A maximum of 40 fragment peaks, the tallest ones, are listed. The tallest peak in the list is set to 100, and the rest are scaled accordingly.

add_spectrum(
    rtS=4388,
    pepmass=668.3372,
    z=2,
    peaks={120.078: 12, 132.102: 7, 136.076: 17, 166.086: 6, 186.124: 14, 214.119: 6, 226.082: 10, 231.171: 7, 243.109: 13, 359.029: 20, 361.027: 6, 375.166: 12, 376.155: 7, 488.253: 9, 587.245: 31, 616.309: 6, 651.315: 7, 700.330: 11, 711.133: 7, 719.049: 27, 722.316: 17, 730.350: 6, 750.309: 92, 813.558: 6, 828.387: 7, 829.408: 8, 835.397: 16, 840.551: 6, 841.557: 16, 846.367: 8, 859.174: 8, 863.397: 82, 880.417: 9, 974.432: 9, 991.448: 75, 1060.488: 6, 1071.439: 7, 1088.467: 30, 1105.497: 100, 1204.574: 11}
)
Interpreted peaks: 132.102 = y(1)+; 231.171 = y(2)+; 376.155 = b(3)+; 587.245 = b(5)+; 750.309 = b(6)+; 863.397 = b(7)+; 991.448 = b(8)+; 1105.497 = b(9)+; 1204.574 = b(10)+; 846.367 = b(7)-NH3+; 974.432 = b(8)-NH3+; 1088.467 = b(9)-NH3+; 722.316 = a(6)+; 835.397 = a(7)+; 186.124 = int NV-CO; 214.119 = int NV; 243.109 = int QN; 375.166 = int PNY; 488.253 = int PNYL; 616.309 = int PNYLQ; 700.330 = int PDPNYL; 730.350 = int PNYLQN; 136.076 = imm. Y
Best hit: YPDPNYLQNVL, highly likely
Modified residues: none; Error: +6.9 ppm; Bond coverage: 7 of 10; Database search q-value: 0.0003; Protein match: Probable E3 ubiquitin-protein ligase DTX2 (DTX2, Q86UW9); Residues: 596-606; Taxon: Homo sapiens; Observed mass: 1334.660 Da

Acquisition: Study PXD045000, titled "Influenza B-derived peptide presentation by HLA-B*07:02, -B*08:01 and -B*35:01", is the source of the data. The sample analysed here came from Homo sapiens. Sample conditions: strain: C1R.B*35:01; material: B-lymphoblastoid cells; genotype: transfected with HLA-B*35:01; treatment: uninfected; extract: HLA class I peptides immunopurified with W6/32 antibody; fraction: pool 8. No protease was used to prepare these peptides. The experiment used Q Exactive as its mass spectrometer.